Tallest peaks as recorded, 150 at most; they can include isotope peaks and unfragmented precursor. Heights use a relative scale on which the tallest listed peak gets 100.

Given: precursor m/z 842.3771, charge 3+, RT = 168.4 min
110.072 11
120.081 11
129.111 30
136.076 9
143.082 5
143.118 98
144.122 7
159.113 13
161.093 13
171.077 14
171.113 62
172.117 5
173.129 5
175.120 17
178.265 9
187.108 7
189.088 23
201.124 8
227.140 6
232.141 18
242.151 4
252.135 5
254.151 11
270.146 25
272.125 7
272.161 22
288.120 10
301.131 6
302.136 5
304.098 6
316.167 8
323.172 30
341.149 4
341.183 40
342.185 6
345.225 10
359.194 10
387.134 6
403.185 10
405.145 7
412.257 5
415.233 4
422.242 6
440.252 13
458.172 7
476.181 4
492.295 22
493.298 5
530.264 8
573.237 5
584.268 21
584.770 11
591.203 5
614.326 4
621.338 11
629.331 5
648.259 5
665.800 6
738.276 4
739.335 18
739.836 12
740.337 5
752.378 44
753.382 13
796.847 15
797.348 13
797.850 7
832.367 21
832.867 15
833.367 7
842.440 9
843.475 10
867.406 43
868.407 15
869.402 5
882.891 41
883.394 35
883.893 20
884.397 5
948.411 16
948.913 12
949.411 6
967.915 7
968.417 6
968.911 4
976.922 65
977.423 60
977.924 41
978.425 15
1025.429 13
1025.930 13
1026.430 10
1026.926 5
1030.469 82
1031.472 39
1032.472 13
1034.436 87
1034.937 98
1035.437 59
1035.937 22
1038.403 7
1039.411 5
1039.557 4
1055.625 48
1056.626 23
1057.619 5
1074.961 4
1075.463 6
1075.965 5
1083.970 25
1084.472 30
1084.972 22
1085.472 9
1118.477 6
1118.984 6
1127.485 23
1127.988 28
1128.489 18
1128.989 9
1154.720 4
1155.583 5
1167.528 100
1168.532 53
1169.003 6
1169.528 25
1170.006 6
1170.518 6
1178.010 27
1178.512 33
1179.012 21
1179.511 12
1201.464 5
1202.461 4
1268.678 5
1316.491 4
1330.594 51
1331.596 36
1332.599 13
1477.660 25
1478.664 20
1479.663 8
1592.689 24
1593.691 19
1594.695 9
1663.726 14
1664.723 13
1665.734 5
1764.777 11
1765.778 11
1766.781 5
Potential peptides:
1. AVTSVDGMTADFYHYDMEFLGR (99%)
Mass error: +2.2 ppm | Intensity explained: 87% | Cleavages seen: 20 of 21 | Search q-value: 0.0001 | From protein: GMP synthase [glutamine-hydrolyzing] (guaA, Q2KDG7) | Species: Rhizobium etli | Residues whose order the peaks leave open: A1-V2
Annotation: 175.12 y1, 232.14 y2, 345.23 y3, 492.30 y4, 621.34 y5, 752.38 y6, 867.41 y7, 1030.47 y8, 1167.53 y9, 584.27 y9(2+), 1330.59 y10, 665.80 y10(2+), 1477.66 y11, 739.34 y11(2+), 1592.69 y12, 796.85 y12(2+), 1663.73 y13, 832.37 y13(2+), 1764.78 y14, 882.89 y14(2+), 948.41 y15(2+), 976.92 y16(2+), 1034.44 y17(2+), 1083.97 y18(2+), 1127.49 y19(2+), 1178.01 y20(2+), 171.11 b2, 272.16 b3, 359.19 b4, 967.92 y16-H2O(2+), 1025.43 y17-H2O(2+), 1074.96 y18-H2O(2+), 1118.48 y19-H2O(2+), 1169.00 y20-H2O(2+), 254.15 b3-H2O, 341.18 b4-H2O, 440.25 b5-H2O, 143.12 a2, 159.11 internal SV-CO, 161.09 internal TS-CO, 171.08 internal TS-H2O, 173.13 internal VT-CO, 187.11 internal SV, 189.09 internal TS, 201.12 internal VT, 272.13 internal VDG, 288.12 internal TAD, 301.13 internal YH, 302.14 internal SVD, 304.10 internal DGM, 403.19 internal TSVD, 405.15 internal DGMT, 110.07 imm(H), 120.08 imm(F), 136.08 imm(Y), 144.12 a2 iso1, 172.12 b2 iso1, 342.19 b4-H2O iso1, 493.30 y4 iso1, 584.77 y9(2+) iso1, 739.84 y11(2+) iso1, 740.34 y11(2+) iso2, 753.38 y6 iso1, 797.35 y12(2+) iso1, 797.85 y12(2+) iso2, 832.87 y13(2+) iso1, 833.37 y13(2+) iso2, 868.41 y7 iso1, 883.39 y14(2+) iso1, 883.89 y14(2+) iso2, 884.40 y14(2+) iso3, 948.91 y15(2+) iso1, 949.41 y15(2+) iso2, 968.42 y16-H2O(2+) iso1, 968.91 y16-H2O(2+) iso2, 977.42 y16(2+) iso1, 977.92 y16(2+) iso2, 978.43 y16(2+) iso3, 1025.93 y17-H2O(2+) iso1, 1026.43 y17-H2O(2+) iso2, 1026.93 y17-H2O(2+) iso3, 1031.47 y8 iso1, 1032.47 y8 iso2, 1034.94 y17(2+) iso1, 1035.44 y17(2+) iso2, 1035.94 y17(2+) iso3, 1075.46 y18-H2O(2+) iso1, 1075.97 y18-H2O(2+) iso2, 1084.47 y18(2+) iso1, 1084.97 y18(2+) iso2, 1085.47 y18(2+) iso3, 1118.98 y19-H2O(2+) iso1, 1127.99 y19(2+) iso1, 1128.49 y19(2+) iso2, 1128.99 y19(2+) iso3, 1168.53 y9 iso1, 1169.53 y9 iso2, 1178.51 y20(2+) iso1, 1179.01 y20(2+) iso2, 1179.51 y20(2+) iso3, 1331.60 y10 iso1, 1332.60 y10 iso2, 1478.66 y11 iso1, 1479.66 y11 iso2, 1593.69 y12 iso1, 1594.70 y12 iso2, 1664.72 y13 iso1, 1665.73 y13 iso2, 1765.78 y14 iso1, 1766.78 y14 iso2

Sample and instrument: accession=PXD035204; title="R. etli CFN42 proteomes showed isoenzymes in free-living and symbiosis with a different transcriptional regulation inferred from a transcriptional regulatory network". The sample was sourced from Rhizobium etli CFN 42. Sample conditions: strain: CFN42; material: free-living cells; setting: free-living culture; time: 6 h growth; medium: minimal medium with ammonium chloride and succinate. Proteolysis was carried out with trypsin. Which instrument and fragmentation? LTQ and HCD.